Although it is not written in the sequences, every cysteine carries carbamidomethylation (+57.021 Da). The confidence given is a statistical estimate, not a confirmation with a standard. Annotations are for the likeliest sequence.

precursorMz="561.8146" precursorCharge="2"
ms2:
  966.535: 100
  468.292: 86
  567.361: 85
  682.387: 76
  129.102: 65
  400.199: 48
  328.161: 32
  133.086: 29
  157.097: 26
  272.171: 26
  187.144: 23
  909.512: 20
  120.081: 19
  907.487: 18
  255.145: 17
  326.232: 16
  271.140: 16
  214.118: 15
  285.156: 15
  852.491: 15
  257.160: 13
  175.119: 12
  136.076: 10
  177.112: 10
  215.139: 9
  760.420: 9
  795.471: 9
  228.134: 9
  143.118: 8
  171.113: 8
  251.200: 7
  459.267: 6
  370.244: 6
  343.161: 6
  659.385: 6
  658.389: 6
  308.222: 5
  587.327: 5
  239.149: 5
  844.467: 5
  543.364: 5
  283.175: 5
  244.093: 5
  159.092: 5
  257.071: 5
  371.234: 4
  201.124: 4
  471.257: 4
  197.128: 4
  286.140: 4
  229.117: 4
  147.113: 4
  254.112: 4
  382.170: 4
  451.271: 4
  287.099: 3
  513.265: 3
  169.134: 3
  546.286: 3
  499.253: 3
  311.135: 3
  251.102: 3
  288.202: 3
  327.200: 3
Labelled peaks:
| m/z | ion |
|---|---|
| 129.10 | a1 |
| 143.12 | int(GI-CO) |
| 157.10 | b1 |
| 169.13 | int(VP-CO) |
| 171.11 | int(GI) |
| 175.12 | y1 |
| 197.13 | int(VP) |
| 201.12 | int(ID-CO) |
| 214.12 | b2 |
| 228.13 | int(GGI) |
| 229.12 | int(ID) |
| 255.15 | y2-NH3 |
| 271.14 | b3 |
| 272.17 | y2 |
| 285.16 | int(GGGI) |
| 286.14 | int(GID) |
| 328.16 | b4 |
| 343.16 | int(GGID) |
| 468.29 | y4 |
| 567.36 | y5 |
| 682.39 | y6 |
| 795.47 | y7 |
| 852.49 | y8 |
| 909.51 | y9 |
| 966.54 | y10 |
First choice: (+43.01)-IGGGIDVPVPR [99%]
Molecular formula: C49H83N15O15 | Calculated monoisotopic mass: 1121.6193 Da | Error: -4.1 ppm | Matched intensity: 67% | Cleavages seen: 9 of 10 | Protein match: Far upstream element-binding protein 2 (KHSRP, Q92945) | Residues: 321-331 | Organism: Homo sapiens | Precursor neutral mass: 1121.615 Da

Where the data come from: The sample comes from Homo sapiens. Recorded for this sample: run type: fraction series; strain: HEK293; material: cells; dose: 250 µg peptide; fraction: 01. Proteins were proteolysed with trypsin. Dissociation method: HCD.